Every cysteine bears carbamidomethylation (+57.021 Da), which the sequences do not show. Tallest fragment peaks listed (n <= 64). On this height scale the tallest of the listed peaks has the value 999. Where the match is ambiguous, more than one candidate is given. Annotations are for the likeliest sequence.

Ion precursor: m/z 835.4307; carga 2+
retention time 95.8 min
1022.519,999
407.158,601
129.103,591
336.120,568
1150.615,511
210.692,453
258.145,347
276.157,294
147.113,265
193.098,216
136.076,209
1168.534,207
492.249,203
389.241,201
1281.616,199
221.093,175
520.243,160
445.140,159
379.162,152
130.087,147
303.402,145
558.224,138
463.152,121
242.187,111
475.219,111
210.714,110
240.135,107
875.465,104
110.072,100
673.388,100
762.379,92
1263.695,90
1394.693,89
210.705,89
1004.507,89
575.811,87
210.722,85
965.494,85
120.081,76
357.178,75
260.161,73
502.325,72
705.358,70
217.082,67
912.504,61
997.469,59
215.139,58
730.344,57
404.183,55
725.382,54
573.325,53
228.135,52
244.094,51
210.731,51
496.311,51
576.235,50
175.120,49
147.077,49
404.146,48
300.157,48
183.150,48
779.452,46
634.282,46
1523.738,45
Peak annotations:
mz,ion
147.113,y1
276.157,y2
389.241,y3
502.325,y4
673.388,y6
965.494,y8
1022.519,y9
1150.615,y10
575.811,y10++
1263.695,y11
725.382,y13++
221.093,b2
336.120,b3
407.158,b4
520.243,b5
705.358,b7
997.469,b9
1168.534,b11
1281.616,b12
1394.693,b13
1523.738,b14
762.379,b14++
129.103,y1-H2O
130.087,y1-NH3
258.145,y2-H2O
1004.507,y9-H2O
193.098,a2
379.162,a4
492.249,a5
228.135,internal NL
242.187,internal LK
300.157,internal DAL
136.076,Imm-Y
ID: GYDALKGEYGNLIEK
Est. probability: 0.99
Close rivals: none
PTMs: none | Molecular formula: C75H116N18O25 | Error: +6.6 ppm | Bonds covered: 11 of 14 | Taxon: Drosophila melanogaster | Neutral mass: 1668.847 Da | Cleavage: one end was not made by the enzyme | Residues whose order the peaks leave open: G1-Y2, E8-Y9, G10-N11

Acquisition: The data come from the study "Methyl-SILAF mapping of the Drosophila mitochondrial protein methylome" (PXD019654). The sample under study is from Drosophila melanogaster. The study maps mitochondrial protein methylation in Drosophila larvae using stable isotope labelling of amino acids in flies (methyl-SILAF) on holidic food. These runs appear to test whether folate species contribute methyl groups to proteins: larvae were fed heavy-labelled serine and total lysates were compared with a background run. Cleaved with trypsin. Spectra were acquired by HCD fragmentation.